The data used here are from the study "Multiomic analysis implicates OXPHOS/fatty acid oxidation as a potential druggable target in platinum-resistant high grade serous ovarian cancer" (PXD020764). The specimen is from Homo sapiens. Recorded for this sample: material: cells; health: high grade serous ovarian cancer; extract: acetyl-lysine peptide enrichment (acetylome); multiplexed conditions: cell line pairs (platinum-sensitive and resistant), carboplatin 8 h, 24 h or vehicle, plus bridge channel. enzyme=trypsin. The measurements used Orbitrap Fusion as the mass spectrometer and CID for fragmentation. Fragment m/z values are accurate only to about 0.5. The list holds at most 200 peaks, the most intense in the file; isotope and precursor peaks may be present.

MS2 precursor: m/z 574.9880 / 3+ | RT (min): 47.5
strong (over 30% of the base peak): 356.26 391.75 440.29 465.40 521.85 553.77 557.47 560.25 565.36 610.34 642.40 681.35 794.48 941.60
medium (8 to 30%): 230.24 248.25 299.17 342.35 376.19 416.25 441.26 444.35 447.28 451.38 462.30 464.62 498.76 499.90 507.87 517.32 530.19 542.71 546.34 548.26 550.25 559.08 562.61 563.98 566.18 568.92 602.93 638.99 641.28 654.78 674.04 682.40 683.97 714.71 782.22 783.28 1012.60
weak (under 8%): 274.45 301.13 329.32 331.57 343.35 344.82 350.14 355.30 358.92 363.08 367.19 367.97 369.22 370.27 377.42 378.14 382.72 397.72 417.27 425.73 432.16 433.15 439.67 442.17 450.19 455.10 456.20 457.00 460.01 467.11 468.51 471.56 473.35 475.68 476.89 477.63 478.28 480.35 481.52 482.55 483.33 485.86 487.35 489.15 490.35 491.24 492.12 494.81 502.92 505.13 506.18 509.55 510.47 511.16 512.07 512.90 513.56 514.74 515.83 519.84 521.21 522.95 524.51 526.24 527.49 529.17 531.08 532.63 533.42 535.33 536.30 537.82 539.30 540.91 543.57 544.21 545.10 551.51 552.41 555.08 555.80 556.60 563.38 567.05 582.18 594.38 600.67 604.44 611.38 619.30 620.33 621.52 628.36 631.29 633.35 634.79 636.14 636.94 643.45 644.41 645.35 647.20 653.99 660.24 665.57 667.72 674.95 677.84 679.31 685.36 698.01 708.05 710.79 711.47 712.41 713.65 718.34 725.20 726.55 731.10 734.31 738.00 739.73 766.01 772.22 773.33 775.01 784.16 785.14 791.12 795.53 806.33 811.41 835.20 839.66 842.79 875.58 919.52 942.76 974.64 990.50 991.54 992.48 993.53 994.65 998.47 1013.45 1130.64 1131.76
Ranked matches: {"(tmt)-ADTGHAFLAK(ac)PPAR": 0.99}
Chemical formula: C75[13C]4H124N21[15N]O21
Theoretical neutral mass: 1721.9416 Da
Explained intensity: 46%
Bonds covered: 8 of 13
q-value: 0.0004
Identified fragments:
| m/z | ion |
|---|---|
| 521.85 | b8++ |
| 391.75 | b6++ |
| 642.40 | b10++ |
| 557.47 | b9++ |
| 465.40 | b7++ |
| 440.29 | y4 |
| 356.26 | b5++ |
| 681.35 | y6 |
| 794.48 | y7 |
| 941.60 | y8 |
| 610.34 | y5 |
| 548.26 | b9-H2O++ |
| 416.25 | b2 |
| 682.40 | y6 iso1 |
| 654.78 | y12++ |
| 441.26 | y4 iso1 |
| 517.32 | b3 |
| 546.34 | a4 |
| 1012.60 | y9 |
| 711.47 | b5 |
| 611.38 | y5 iso1 |
| 942.76 | y8 iso1 |
| 1013.45 | y9 iso1 |
| 795.53 | y7 iso1 |
| 417.27 | b2 iso1 |
| 712.41 | b5 iso1 |